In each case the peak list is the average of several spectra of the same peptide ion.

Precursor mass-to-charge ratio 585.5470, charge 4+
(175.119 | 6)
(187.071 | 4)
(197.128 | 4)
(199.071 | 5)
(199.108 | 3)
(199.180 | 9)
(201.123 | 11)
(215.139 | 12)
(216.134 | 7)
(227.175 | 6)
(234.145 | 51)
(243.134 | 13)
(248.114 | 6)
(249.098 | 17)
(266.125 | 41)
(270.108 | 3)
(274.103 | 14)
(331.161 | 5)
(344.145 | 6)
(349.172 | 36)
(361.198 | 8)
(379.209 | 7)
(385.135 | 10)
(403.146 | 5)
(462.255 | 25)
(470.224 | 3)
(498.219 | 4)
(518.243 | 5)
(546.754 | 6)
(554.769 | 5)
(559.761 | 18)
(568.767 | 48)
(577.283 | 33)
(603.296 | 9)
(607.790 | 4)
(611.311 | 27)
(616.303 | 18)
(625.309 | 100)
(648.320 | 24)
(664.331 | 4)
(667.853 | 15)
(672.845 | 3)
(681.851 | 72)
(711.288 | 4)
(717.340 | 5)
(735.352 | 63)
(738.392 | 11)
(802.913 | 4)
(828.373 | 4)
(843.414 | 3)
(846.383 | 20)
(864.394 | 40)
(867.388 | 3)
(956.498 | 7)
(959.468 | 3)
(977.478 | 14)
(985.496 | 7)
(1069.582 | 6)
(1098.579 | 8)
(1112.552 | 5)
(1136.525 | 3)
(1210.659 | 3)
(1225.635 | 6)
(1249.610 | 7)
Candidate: HQLC(+57.02)GDRPATLLLESADIDSK
Assignment confidence: almost certain, 99%
PTMs: carbamidomethylation on C4; Backbone bonds with an ion: 15 of 20; Order taken from the database: H1-Q2, C4-D6, P8-A9, S20-K21
Fragment assignments:
(175.119 | 6) (?)
(187.071 | 4) (AD internal)
(197.128 | 4) (TL-H2O internal)
(199.071 | 5) (?)
(199.108 | 3) (?)
(199.180 | 9) (LL-CO internal)
(201.123 | 11) (?)
(215.139 | 12) (TL internal)
(216.134 | 7) (y2-H2O)
(227.175 | 6) (LL internal)
(234.145 | 51) (y2)
(243.134 | 13) (LE internal)
(248.114 | 6) (b2-H2O)
(249.098 | 17) (b2-NH3)
(266.125 | 41) (b2)
(270.108 | 3) (?)
(274.103 | 14) (SAD internal)
(331.161 | 5) (y3-H2O)
(344.145 | 6) (DID internal)
(349.172 | 36) (y3)
(361.198 | 8) (b3-H2O)
(379.209 | 7) (b3)
(385.135 | 10) (?)
(403.146 | 5) (ESAD internal)
(462.255 | 25) (y4)
(470.224 | 3) (?)
(498.219 | 4) (?)
(518.243 | 5) (b9(2+))
(546.754 | 6) (?)
(554.769 | 5) (?)
(559.761 | 18) (b10-H2O(2+))
(568.767 | 48) (b10(2+))
(577.283 | 33) (y5)
(603.296 | 9) (?)
(607.790 | 4) (?)
(611.311 | 27) (?)
(616.303 | 18) (b11-H2O(2+))
(625.309 | 100) (b11(2+))
(648.320 | 24) (y6)
(664.331 | 4) (?)
(667.853 | 15) (?)
(672.845 | 3) (b12-H2O(2+))
(681.851 | 72) (b12(2+))
(711.288 | 4) (b6)
(717.340 | 5) (y7-H2O)
(735.352 | 63) (y7)
(738.392 | 11) (b13(2+))
(802.913 | 4) (b14(2+))
(828.373 | 4) (?)
(843.414 | 3) (?)
(846.383 | 20) (y8-H2O)
(864.394 | 40) (y8)
(867.388 | 3) (b7)
(956.498 | 7) (?)
(959.468 | 3) (y9-H2O)
(977.478 | 14) (y9)
(985.496 | 7) (?)
(1069.582 | 6) (?)
(1098.579 | 8) (?)
(1112.552 | 5) (?)
(1136.525 | 3) (b10)
(1210.659 | 3) (?)
(1225.635 | 6) (?)
(1249.610 | 7) (b11)

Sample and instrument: Sample from Escherichia coli. Fragmentation mode: HCD.